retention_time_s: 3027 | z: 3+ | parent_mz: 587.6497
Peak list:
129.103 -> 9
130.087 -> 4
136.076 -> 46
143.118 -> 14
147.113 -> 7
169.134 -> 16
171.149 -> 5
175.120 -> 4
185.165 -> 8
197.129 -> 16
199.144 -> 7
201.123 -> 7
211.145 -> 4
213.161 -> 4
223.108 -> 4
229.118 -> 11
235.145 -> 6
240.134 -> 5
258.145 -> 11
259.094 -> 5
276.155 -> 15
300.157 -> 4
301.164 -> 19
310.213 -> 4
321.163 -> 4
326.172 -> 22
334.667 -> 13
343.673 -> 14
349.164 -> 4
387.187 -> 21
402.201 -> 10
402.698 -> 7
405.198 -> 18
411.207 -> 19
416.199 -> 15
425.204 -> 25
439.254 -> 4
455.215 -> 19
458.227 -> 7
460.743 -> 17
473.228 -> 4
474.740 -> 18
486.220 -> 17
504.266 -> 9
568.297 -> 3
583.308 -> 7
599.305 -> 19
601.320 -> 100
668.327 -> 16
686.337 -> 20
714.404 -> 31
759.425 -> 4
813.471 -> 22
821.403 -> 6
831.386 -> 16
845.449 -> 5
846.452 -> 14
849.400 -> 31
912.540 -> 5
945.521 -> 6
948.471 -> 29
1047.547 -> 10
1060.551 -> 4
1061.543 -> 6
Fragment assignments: 147.113: y1, 276.155: y2, 405.198: y3, 504.266: y4, 601.320: y5, 301.164: y5²⁺, 714.404: y6, 813.471: y7, 912.540: y8, 349.164: b3, 486.220: b4, 599.305: b5, 300.157: b5²⁺, 686.337: b6, 343.673: b6²⁺, 849.400: b7, 425.204: b7²⁺, 948.471: b8, 474.740: b8²⁺, 1047.547: b9, 129.103: y1-H2O, 130.087: y1-NH3, 258.145: y2-H2O, 387.187: y3-H2O, 583.308: y5-H2O, 668.327: b6-H2O, 334.667: b6-H2O²⁺, 831.386: b7-H2O, 416.199: b7-H2O²⁺, 458.227: a4, 821.403: a7, 169.134: internal-PV-CO, 171.149: internal-VV-CO, 185.165: internal-VL-CO, 197.129: internal-PV, 199.144: internal-VV, 201.123: internal-LS, 211.145: internal-LP, 213.161: internal-VL, 229.118: internal-VE, 259.094: internal-EE, 310.213: internal-VLP, 326.172: internal-PVE, 439.254: internal-LPVE, 455.215: internal-PVEE, 136.076: immonium Y
Interpretation: [+57.0215]-GPHHLSYVVLPVEEK
Match confidence: leaning
Competing matches: none in contention
Observed mass: 1759.927 Da

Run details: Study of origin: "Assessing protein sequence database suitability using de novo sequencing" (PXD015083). Conditions of this sample: organism: Leucoraja erinacea (little skate); material: ampullae of Lorenzini hydrogel; extract: tryptic digest, MCX solid phase extraction. enzyme=trypsin. Precursors were fragmented using HCD.